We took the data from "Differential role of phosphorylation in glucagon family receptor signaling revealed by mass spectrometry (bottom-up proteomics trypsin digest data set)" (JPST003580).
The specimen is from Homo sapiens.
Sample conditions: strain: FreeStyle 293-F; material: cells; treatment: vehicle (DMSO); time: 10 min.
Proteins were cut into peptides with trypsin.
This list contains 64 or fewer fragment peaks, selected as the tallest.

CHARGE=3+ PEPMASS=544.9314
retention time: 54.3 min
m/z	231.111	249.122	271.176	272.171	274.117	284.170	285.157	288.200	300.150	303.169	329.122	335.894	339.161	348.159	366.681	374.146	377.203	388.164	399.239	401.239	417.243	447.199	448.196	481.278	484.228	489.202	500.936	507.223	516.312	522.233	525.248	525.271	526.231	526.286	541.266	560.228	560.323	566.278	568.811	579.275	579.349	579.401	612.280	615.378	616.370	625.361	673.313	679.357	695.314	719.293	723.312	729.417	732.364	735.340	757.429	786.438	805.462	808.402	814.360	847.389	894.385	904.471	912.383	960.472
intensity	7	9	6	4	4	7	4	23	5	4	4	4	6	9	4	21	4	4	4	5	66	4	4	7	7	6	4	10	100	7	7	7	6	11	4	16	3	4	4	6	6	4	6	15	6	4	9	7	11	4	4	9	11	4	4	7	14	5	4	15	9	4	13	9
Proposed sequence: C[+57.0215]NVWILDGDLYHK (confidence 99%)
Mods: carbamidomethylation on C1; Chemical formula: C74H109N19O21S; Mass error: -2.6 ppm; Intensity explained: 16%; Backbone bonds with an ion: 7 of 12; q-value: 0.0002; Residues the ladder does not order: C1-V3, G8-D9, L10-Y11, H12-K13
Fragment ions: 284.170 = y2, 560.323 = y4, 732.364 = y6, 366.681 = y6++, 847.389 = y7, 960.472 = y8, 374.146 = b3, 560.228 = b4, 673.313 = b5, 735.340 = b12-NH3++